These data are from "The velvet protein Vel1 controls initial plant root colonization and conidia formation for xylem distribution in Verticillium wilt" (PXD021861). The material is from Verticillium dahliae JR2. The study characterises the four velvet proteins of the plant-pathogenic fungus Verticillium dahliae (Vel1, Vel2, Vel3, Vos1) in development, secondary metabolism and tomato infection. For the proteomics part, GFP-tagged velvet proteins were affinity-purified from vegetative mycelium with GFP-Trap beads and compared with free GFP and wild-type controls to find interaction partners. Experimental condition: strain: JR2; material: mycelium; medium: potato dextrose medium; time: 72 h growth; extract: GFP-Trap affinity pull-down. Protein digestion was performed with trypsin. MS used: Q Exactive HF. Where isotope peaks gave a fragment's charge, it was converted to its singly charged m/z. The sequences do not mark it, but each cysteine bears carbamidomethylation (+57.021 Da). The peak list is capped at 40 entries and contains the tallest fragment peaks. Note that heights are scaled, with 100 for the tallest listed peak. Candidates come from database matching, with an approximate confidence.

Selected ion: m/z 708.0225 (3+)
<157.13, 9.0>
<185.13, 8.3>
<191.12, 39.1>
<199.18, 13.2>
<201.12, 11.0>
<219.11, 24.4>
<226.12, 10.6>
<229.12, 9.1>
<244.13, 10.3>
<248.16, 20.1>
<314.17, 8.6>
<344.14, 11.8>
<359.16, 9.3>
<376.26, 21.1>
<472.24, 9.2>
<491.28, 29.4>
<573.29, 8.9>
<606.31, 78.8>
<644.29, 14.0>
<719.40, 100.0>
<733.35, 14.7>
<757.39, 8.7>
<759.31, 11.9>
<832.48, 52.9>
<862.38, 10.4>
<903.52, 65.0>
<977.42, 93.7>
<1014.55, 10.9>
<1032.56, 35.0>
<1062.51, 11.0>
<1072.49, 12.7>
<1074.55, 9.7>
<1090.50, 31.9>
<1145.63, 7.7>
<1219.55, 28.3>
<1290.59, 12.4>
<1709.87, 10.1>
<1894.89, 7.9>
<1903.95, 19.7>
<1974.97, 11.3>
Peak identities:
248.16,y2
376.26,y3
491.28,y4
606.31,y5
719.40,y6
832.48,y7
903.52,y8
1032.56,y9
1145.63,y10
1903.95,y17
1974.97,y18
219.11,b2
733.35,b7
977.42,b9
1090.50,b10
1219.55,b11
1290.59,b12
1014.55,y9-18
1072.49,b10-18
191.12,a2
1062.51,a10
157.13,int. AL-28
185.13,int. AL
201.12,int. VE-28
229.12,int. VE
244.13,int. DK
314.17,int. IEA
344.14,int. VED
359.16,int. DDK
472.24,int. DKVE
Candidates, best first:
- FADGDKVEDIEALIDDKTK (99%)
Chemical formula: C92H148N22O35; Intensity explained: 88%; Source protein: O-acetylhomoserine aminocarboxypropyltransferase (BJF96_g5027, A0A2J8F474); Position in protein: 133-151; Protein's organism: Verticillium dahliae; Observed mass: 2121.046 Da